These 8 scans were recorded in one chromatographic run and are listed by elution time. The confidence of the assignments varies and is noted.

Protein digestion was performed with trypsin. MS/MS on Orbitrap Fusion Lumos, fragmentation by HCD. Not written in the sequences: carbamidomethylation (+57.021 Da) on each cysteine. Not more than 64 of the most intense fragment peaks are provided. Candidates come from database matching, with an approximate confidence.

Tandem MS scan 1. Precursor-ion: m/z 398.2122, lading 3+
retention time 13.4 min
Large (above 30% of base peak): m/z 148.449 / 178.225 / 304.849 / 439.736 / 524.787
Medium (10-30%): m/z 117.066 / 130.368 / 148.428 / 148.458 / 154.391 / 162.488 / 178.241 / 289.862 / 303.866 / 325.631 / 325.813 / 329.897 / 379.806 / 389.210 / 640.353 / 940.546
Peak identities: a_2 117.066; y_6++ 389.210; y_7++ 439.736; y_9++ 524.787; y_5 640.353
Sequence: GSGLTHEAHRK (90%)
Precursor error: +3.3 ppm; Backbone bonds with an ion: 4 of 10; Residues whose order the peaks leave open: G1-S2, G3-L4, E7-K11

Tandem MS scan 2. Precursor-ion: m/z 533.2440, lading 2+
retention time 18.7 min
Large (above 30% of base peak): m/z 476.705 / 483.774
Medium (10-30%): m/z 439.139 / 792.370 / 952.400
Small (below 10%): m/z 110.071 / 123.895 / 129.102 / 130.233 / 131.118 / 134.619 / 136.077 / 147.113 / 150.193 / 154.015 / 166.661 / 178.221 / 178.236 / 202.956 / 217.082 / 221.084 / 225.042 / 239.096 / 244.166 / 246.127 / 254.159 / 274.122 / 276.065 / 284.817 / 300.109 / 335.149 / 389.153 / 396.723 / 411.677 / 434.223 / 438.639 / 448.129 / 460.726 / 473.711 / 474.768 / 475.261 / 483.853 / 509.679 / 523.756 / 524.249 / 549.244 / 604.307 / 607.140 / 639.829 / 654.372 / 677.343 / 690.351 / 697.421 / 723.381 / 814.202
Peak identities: a_2 246.127; b_2 274.122; y_2 335.149; b_3 389.153; y_3 434.223; y_7++ 476.705; precursor-H2O++ 524.249; y_4 549.244; y_5 677.343; y_6 792.370; y_7 952.400
Sequence: ICDKDVCR (90%)
Precursor error: -0.8 ppm; Backbone bonds with an ion: 6 of 7; Residues whose order the peaks leave open: C7-R8

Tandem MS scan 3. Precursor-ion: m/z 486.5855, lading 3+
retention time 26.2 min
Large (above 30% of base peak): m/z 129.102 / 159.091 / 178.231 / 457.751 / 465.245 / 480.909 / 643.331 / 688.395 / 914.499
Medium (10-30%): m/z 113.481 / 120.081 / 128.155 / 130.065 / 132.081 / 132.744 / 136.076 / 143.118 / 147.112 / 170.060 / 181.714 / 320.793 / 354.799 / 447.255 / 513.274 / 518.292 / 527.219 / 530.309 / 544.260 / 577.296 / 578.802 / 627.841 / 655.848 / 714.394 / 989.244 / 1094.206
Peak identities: y_1-H2O 129.102; y_1 147.112; immonium W 159.091; y_8++ 457.751; precursor-NH3+++ 480.909; y_9-NH3++ 513.274; y_4 518.292; b_4-NH3 527.219; b_4 544.260; y_10-NH3++ 577.296; y_6 688.395; y_8 914.499
Sequence: WTQQPEAVNKEK (80%); else other (20%)

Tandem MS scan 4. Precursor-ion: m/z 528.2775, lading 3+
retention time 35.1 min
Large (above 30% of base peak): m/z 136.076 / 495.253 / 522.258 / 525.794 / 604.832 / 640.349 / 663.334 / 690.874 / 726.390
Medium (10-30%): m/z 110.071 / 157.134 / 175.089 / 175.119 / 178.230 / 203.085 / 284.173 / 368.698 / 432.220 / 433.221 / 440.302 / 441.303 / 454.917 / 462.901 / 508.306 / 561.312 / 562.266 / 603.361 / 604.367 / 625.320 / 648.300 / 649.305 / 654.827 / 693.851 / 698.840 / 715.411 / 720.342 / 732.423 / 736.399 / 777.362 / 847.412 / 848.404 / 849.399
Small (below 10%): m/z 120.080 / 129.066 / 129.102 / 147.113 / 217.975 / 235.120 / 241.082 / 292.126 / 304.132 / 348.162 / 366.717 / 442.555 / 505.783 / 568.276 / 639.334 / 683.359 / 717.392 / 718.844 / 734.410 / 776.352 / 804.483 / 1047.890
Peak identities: a_2 175.089; y_1 175.119; b_2 203.085; b_3 304.132; y_10++ 525.794; y_11++ 561.312; y_12++ 604.832; y_13++ 640.349; y_14++ 690.874; y_15-H2O++ 717.392; y_15++ 726.390
Sequence: MATASAPGRPGPNSLR (98%)
Precursor error: +3.9 ppm; Backbone bonds with an ion: 7 of 15; Residues whose order the peaks leave open: P7-L15

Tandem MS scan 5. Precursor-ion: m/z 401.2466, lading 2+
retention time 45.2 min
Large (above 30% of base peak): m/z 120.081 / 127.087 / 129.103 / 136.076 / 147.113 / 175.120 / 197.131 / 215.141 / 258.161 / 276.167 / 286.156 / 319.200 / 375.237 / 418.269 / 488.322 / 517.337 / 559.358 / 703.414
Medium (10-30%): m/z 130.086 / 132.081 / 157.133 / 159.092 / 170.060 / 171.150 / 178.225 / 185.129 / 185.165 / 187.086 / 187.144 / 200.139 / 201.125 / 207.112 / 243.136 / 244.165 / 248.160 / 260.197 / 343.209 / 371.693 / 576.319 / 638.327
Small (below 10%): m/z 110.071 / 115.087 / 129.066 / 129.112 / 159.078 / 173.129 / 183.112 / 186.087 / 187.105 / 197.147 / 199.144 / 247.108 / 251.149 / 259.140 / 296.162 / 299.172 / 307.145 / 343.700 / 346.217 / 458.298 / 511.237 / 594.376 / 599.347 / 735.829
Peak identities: y_1 175.120; a_2 215.141; b_2 243.136; y_2-NH3 259.140; y_2 276.167; b_3-H2O 296.162; y_3 375.237; y_4 488.322; y_5 559.358
Sequence: ELALVTR (80%); else other (20%)
Probable second peptide in the scan: VWVVATK, 2+, precursor 401.75. Ions: y_1 147.113; y_2 248.160; b_2 286.156; y_3 319.200; y_4 418.269; y_5 517.337; y_6 703.414

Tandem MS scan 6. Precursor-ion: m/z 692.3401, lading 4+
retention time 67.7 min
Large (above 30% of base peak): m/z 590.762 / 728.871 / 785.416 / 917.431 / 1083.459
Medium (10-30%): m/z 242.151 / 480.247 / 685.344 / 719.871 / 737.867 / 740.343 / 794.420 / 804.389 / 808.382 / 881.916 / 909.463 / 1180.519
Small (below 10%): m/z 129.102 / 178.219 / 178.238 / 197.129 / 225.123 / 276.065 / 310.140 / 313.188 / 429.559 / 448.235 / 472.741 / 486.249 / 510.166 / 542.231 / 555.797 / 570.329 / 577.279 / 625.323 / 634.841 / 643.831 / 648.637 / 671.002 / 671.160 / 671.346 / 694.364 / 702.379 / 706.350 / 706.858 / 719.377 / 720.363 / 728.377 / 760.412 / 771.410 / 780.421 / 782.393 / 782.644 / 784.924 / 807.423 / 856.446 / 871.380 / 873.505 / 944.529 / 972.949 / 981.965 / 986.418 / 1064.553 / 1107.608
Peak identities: int. PPD 310.140; y_3 448.235; y_8++ 542.231; y_4 577.279; y_9++ 590.762; b_13-H2O++ 728.377; b_13-NH3++ 728.871; y_5 740.343; b_14-H2O++ 784.924; b_14-NH3++ 785.416; y_6 871.380; y_7 986.418; y_8 1083.459; y_9 1180.519
Sequence: HLRLDGNHITQTSLPPDMYECLR (90%)
Precursor error: -2.3 ppm; Backbone bonds with an ion: 7 of 22; Residues whose order the peaks leave open: H1-L14, C21-R23

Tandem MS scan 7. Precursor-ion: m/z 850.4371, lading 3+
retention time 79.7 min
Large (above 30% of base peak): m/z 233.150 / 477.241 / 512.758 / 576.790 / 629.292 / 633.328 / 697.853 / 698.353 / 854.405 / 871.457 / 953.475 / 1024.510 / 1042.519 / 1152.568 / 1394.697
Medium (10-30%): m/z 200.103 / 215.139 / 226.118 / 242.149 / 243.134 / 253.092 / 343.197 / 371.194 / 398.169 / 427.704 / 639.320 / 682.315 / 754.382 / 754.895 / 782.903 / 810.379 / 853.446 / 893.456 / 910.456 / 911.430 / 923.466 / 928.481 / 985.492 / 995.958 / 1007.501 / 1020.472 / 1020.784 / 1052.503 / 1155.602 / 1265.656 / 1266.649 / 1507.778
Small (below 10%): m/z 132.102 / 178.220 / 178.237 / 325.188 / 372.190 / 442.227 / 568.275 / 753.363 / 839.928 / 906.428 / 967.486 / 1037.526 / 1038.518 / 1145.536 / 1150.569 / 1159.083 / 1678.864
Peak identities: no ion series assigned
Sequence: unidentified

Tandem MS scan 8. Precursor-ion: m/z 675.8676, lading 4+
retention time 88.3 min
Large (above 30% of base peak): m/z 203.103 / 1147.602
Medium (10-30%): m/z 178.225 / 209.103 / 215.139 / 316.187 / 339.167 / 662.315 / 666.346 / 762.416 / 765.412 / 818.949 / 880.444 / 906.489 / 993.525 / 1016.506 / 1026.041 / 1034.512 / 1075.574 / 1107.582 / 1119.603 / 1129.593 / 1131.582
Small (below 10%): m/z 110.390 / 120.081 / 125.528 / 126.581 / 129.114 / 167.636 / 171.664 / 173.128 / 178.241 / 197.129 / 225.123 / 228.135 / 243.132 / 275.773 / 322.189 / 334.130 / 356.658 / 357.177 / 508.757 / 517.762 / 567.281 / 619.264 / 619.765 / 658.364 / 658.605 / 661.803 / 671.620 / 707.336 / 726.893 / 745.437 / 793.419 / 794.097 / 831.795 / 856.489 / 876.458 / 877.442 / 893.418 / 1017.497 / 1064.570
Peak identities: immonium F 120.081; immonium R 129.114; b_2 209.103; b_3 322.189; precursor-NH3++++ 671.620; y_13++ 726.893; y_14++ 762.416; y_15++ 818.949; y_18++ 1026.041; b_9 1064.570; y_19++ 1075.574
Sequence: AHITQVWDLIAGHEAPFGAELLRR (90%)
Precursor error: +4.3 ppm; Backbone bonds with an ion: 7 of 23; Residues whose order the peaks leave open: A1-H2, T4-Q5, W7-L9, G12-R24